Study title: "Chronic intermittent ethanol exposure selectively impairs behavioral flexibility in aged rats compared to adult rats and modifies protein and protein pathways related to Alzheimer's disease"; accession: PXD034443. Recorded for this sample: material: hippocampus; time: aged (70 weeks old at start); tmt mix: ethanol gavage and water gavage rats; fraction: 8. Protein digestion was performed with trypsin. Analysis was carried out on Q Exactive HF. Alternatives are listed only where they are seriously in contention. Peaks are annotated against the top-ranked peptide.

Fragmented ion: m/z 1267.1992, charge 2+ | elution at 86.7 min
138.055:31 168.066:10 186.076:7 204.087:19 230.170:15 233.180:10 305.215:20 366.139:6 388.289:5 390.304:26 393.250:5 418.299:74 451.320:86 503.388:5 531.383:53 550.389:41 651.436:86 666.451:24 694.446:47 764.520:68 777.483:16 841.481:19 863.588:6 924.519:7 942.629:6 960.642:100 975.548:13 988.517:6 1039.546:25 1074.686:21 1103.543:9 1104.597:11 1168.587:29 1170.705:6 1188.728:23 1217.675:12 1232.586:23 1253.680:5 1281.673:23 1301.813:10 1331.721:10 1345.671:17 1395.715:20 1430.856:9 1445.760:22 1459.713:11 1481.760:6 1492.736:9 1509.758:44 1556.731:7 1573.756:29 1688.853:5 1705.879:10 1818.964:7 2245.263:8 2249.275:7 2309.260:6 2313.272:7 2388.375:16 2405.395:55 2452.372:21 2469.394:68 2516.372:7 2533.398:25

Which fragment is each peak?
mz,ion
451.320,y_1
550.389,y_2
651.436,y_3
764.520,y_4
863.588,y_5
960.642,y_6
1074.686,y_7
1188.728,y_8
1301.813,y_9
1430.856,y_10
418.299,b_1
531.383,b_2
694.446,b_3
841.481,b_4
988.517,b_5
1103.543,b_6
1232.586,b_7
1345.671,b_8
1459.713,b_9
1573.756,b_10
942.629,y_6-18
777.483,b_4-64
924.519,b_5-64
1039.546,b_6-64
1168.587,b_7-64
1281.673,b_8-64
1395.715,b_9-64
1509.758,b_10-64
1556.731,b_10-17
1705.879,b_12-64
1818.964,b_13-64
390.304,a_1
503.388,a_2
666.451,a_3
2533.398,p
305.215,whole tag

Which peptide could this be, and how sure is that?
(+304.21)-ILYM(+15.99)M(+15.99)DEINNPVLTVK(+304.21), 0.99

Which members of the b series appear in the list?
b1, b2, b3, b4, b5, b6, b7, b8, b9 and b10.

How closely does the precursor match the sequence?
Error +0.4 ppm vs. calculated m/z 1267.1987.

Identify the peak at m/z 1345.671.
It is b_8 at m/z 1345.671: the first 8 residues (ILYMMDEI), charge 1+.